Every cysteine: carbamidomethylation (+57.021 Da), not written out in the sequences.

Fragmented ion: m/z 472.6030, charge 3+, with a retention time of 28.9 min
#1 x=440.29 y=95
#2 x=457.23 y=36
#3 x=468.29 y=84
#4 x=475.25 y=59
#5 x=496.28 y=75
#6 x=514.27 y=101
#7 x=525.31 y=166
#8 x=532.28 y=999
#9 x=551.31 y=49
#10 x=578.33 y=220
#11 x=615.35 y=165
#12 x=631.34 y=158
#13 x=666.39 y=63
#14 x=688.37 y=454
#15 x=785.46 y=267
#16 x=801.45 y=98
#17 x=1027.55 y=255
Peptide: FIKPELGVGEQAK
Certainty: high
Mods: none; Chemical formula: C65H106N16O19; Intensity explained: 88%; Bonds covered: 7 of 12; Neutral mass: 1414.787 Da; Stretches of unproven order: F1-I2, P4-E5, E10-K13
Fragment matches: int IKPE 468.29 | y4 475.25 | int PELGV 496.28 | y10 2+ 514.27 | y5 532.28 | y11 2+ 578.33 | b5 615.35 | y6 631.34 | y7 688.37 | b7 785.46 | y8 801.45 | y10 1027.55

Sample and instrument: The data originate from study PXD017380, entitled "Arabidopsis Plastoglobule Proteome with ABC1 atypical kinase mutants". The sample was sourced from Arabidopsis thaliana. Peptides were generated by digestion with trypsin. Which instrument? Q Exactive.